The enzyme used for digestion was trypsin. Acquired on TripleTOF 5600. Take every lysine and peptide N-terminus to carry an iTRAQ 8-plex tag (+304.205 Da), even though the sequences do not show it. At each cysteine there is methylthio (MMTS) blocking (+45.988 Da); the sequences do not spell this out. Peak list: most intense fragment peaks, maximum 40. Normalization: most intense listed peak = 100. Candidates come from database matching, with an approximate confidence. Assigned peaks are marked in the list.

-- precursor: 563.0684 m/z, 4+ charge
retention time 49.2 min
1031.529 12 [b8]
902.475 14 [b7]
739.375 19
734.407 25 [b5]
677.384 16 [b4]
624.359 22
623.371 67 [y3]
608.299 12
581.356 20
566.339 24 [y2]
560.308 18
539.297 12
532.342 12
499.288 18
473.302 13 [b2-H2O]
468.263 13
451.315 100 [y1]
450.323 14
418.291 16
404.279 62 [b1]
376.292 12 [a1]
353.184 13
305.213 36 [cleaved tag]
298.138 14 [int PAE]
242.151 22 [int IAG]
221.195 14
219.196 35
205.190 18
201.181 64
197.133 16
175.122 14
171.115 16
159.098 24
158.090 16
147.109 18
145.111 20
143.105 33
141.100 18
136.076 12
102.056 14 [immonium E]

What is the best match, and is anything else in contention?
VSEGGPAEIAGLQIGDK, 0.99

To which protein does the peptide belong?
Tax1-binding protein 3 (TAX1BP3, O14907), residues 60 to 76.

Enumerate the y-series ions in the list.
y1, y2 and y3.

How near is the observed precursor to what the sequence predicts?
Expected m/z 563.0704; deviation -3.5 ppm.